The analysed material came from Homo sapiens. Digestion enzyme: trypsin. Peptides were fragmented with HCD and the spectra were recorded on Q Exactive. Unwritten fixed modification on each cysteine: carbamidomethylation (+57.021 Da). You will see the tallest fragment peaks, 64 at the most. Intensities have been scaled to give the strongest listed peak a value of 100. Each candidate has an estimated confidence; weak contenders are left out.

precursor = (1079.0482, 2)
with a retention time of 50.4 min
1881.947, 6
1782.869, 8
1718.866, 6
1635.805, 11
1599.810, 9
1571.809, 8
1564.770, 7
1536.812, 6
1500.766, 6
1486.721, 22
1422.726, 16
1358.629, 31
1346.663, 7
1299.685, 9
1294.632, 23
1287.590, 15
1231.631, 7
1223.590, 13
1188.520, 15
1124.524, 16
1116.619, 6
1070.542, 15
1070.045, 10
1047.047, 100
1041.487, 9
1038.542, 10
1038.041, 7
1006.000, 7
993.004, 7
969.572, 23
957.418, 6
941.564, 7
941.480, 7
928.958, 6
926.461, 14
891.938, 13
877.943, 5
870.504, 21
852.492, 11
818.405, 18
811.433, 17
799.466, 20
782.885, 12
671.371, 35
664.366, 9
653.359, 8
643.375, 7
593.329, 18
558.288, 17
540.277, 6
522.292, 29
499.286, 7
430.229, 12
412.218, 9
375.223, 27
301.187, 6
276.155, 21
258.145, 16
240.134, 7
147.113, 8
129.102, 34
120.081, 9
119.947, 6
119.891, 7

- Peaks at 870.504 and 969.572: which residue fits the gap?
  The spacing of 99.068 matches valine (V), whose residue mass is 99.068.

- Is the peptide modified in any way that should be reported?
  Reportable modification: yes; oxidation on M10.

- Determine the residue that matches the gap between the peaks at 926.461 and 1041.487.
  Subtraction gives 115.026, which matches the residue mass of aspartate (D) (115.027).

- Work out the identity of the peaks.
  147.113 = y1 +K | 276.155 = y2 +E | 375.223 = y3 +V | 522.292 = y4 +F | 593.329 = y5 +A | 664.366 = y6 +A | 811.433 = y7 +F | 926.461 = y8 +D | 1041.487 = y9 +D | 1188.520 = y10 +M(ox) | 1287.590 = y11 +V | 1358.629 = y12 +A | 1486.721 = y13 +K | 1599.810 = y14 +L | 928.958 = y16++ +EQ | 993.004 = y17++ +K | 301.187 = b3 +ATK | 430.229 = b4 +E | 558.288 = b5 +Q | 671.371 = b6 +L | 799.466 = b7 +K | 870.504 = b8 +A | 969.572 = b9 +V | 1231.631 = b11 +M(ox)D | 1346.663 = b12 +D | 1564.770 = b14 +FA | 782.885 = b14++ | 1635.805 = b15 +A | 818.405 = b15++ | 1782.869 = b16 +F | 891.938 = b16++ | 1881.947 = b17 +V | 941.480 = b17++ | 1006.000 = b18++ +E | 129.102 = y1-H2O | 258.145 = y2-H2O | 1124.524 = y10-CH4SO | 1223.590 = y11-CH4SO | 1294.632 = y12-CH4SO | 1422.726 = y13-CH4SO | 412.218 = b4-H2O | 540.277 = b5-H2O | 653.359 = b6-H2O | 852.492 = b8-H2O | 1500.766 = b14-CH4SO | 1571.809 = b15-CH4SO | 1718.866 = b16-CH4SO | 643.375 = a6 | 1047.047 = prec-CH4SO++ | 1070.045 = prec-H2O++ | 1070.542 = prec-NH3++ | 499.286 = internal KEQL | 120.081 = F immonium

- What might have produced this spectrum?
  ATKEQLKAVM(ox)DDFAAFVEK
Estimated probability: 99%
Alternative assignments: -

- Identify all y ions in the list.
  y1, y2, y3, y4, y5, y6, y7, y8, y9, y10, y11, y12, y13, y14, y16 and y17.

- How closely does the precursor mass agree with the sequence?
  The computed m/z is 1079.0485; the error is therefore -0.2 ppm.

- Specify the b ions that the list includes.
  b3, b4, b5, b6, b7, b8, b9, b11, b12, b14, b15, b16, b17 and b18.